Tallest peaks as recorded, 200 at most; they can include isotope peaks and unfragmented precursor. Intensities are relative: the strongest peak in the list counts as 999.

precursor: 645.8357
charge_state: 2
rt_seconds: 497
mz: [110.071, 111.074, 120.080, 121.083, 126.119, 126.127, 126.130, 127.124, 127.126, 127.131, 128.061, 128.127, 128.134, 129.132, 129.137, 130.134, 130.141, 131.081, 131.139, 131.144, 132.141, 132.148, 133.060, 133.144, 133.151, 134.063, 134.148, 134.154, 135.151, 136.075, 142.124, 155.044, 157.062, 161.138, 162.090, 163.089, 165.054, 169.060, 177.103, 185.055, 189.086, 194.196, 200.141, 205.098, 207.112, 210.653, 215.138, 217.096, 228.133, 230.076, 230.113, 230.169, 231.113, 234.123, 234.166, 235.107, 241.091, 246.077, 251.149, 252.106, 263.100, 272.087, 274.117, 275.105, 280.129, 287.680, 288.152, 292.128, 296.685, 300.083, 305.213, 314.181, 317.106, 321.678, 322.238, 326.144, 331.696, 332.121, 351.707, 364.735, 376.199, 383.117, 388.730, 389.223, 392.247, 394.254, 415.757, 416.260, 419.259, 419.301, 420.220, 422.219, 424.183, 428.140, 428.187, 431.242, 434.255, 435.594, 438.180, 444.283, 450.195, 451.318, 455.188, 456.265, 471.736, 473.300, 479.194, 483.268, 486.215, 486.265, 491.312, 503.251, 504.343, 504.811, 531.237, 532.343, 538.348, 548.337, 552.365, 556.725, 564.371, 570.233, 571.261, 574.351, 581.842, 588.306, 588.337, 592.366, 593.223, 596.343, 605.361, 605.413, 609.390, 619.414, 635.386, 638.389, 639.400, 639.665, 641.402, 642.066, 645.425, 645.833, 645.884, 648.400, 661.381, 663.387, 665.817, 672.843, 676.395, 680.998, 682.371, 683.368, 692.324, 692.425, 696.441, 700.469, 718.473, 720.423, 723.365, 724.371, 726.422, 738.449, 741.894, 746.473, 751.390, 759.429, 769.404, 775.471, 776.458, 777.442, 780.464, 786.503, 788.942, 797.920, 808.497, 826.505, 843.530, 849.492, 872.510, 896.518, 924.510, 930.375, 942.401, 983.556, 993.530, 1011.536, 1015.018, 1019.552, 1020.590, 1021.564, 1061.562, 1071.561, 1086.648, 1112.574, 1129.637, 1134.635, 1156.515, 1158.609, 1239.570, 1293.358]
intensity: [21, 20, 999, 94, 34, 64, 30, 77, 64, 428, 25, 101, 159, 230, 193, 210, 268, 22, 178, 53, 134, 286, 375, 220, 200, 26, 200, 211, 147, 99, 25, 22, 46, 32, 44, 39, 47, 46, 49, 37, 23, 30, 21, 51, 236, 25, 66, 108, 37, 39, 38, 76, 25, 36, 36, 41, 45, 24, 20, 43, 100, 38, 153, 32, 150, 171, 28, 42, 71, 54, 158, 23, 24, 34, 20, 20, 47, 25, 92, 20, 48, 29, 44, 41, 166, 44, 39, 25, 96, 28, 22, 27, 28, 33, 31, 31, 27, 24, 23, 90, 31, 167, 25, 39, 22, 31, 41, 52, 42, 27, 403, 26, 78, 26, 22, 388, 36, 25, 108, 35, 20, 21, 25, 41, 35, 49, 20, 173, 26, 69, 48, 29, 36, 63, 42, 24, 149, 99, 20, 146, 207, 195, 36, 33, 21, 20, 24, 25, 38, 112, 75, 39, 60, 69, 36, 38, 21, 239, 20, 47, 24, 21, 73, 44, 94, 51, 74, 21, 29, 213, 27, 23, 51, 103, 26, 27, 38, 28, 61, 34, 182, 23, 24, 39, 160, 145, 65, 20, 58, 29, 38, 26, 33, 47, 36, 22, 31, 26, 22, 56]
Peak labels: y2 +FN at 280.129, y5 +GFS at 571.261, b1 +[+304.2071]-S at 392.247, b2 +V at 491.312, b3 +T at 592.366, b4 +Q at 720.423, b5 +G at 777.442, b6 +F at 924.510, b7 +S at 1011.536, b8 +F at 1158.609, y2-NH3 at 263.100, b2-H2O at 473.300, b3-H2O at 574.351, b5-H2O at 759.429, b7-H2O at 993.530, a3 at 564.371, a4 at 692.425, a6 at 896.518, p++ at 645.833, int. GFS-H2O at 274.117, int. GFS at 292.128, imm. F at 120.080, intact tag at 305.213, tag reporter at 126.119, tag reporter at 126.127, tag reporter at 126.130, tag reporter at 127.124, tag reporter at 127.126, tag reporter at 127.131, tag reporter at 128.127, tag reporter at 128.134, tag reporter at 129.132, tag reporter at 129.137, tag reporter at 130.134, tag reporter at 130.141, tag reporter at 131.139, tag reporter at 131.144, tag reporter at 132.141, tag reporter at 132.148, tag reporter at 133.144, tag reporter at 133.151, tag reporter at 134.148, tag reporter at 134.154, tag reporter at 135.151, imm. F iso1 at 121.083
Candidate peptides:
#1 [+304.2071]-SVTQGFSFN, 99%
Modified residues: a TMTpro tag on the N-terminus
Formula: C52[13C]7H88N12[15N]2O18
Cleavages seen: 8 of 8
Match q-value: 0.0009
Source protein: Septin-8 (SEPTIN8, Q92599)
Measured neutral mass: 1289.657 Da
Termini: one end was not made by the enzyme
Order taken from the database: none

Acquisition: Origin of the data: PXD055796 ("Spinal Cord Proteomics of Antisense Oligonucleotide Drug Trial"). The sample originates from Homo sapiens. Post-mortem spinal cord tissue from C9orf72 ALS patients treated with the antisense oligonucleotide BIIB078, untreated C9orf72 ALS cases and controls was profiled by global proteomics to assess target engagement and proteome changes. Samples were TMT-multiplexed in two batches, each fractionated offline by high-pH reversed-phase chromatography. Conditions of this sample: run type: fraction series; material: spinal cord tissue; extract: high-pH reversed-phase peptide fraction; fraction: 86. Proteins were subjected to digestion with trypsin. Precursors were fragmented using HCD; instrument: Orbitrap Astral.